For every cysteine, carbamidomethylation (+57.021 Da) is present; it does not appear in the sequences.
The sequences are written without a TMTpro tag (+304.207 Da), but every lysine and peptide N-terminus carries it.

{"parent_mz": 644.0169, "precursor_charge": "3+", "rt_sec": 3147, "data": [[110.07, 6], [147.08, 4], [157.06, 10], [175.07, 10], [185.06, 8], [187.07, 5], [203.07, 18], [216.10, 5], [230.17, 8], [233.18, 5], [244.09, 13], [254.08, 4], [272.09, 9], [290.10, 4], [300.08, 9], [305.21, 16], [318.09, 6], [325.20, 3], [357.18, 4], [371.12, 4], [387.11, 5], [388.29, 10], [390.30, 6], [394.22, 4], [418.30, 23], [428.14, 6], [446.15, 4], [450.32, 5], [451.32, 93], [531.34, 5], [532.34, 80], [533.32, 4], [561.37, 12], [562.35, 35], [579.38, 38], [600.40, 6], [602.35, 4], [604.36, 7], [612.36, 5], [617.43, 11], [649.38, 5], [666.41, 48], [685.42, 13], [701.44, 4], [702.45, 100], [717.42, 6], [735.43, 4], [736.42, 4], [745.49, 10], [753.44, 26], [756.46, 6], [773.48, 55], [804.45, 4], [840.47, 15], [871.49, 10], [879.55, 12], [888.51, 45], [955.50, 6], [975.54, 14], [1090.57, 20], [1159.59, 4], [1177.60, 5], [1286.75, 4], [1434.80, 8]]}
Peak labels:
| m/z | ion |
|---|---|
| 451.32 | y1 |
| 579.38 | y2 |
| 666.41 | y3 |
| 753.44 | y4 |
| 840.47 | y5 |
| 955.50 | y6 |
| 418.30 | b1 |
| 532.34 | b2 |
| 702.45 | b4 |
| 773.48 | b5 |
| 888.51 | b6 |
| 975.54 | b7 |
| 1090.57 | b8 |
| 1177.60 | b9 |
| 561.37 | y2-H2O |
| 562.35 | y2-NH3 |
| 649.38 | y3-NH3 |
| 325.20 | y3-NH3²⁺ |
| 735.43 | y4-H2O |
| 736.42 | y4-NH3 |
| 685.42 | b4-NH3 |
| 756.46 | b5-NH3 |
| 871.49 | b6-NH3 |
| 1159.59 | b9-H2O |
| 390.30 | a1 |
| 617.43 | a3 |
| 745.49 | a5 |
| 147.08 | int SS-CO |
| 157.06 | int SS-H2O |
| 175.07 | int SS |
| 185.06 | int DS-H2O |
| 187.07 | int AD |
| 203.07 | int DS |
| 216.10 | int SQ |
| 244.09 | int GAD |
| 272.09 | int SDS-H2O |
| 290.10 | int SDS |
| 300.08 | int DSD-H2O |
| 318.09 | int DSD |
| 357.18 | int LGAD |
| 305.21 | cleaved tag |
Top candidate: LNLGADSDSSSQK
Probability correct: 0.99
Modified residues: only the fixed ones; Chemical formula: C68[13C]14H138N18[15N]4O30; Calculated monoisotopic mass: 1929.0300 Da; Mass error: -0.6 ppm; Intensity explained: 86%; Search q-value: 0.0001; Source protein: Serine/threonine-protein kinase N1 (Pkn1, Q63433); Species: Rattus norvegicus; Order not fixed by the main ion series: L3-G4

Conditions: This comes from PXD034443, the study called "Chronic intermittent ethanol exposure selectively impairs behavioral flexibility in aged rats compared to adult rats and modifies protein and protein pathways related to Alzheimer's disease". The sample was sourced from Rattus norvegicus. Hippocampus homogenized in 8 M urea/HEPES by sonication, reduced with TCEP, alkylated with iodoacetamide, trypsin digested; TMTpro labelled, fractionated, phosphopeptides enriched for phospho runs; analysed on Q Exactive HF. Recorded for this sample: material: hippocampus; time: aged (70 weeks old at start); tmt mix: ethanol gavage and water gavage rats; fraction: 3. Digestion: trypsin. Measurements were performed with Q Exactive HF as the instrument.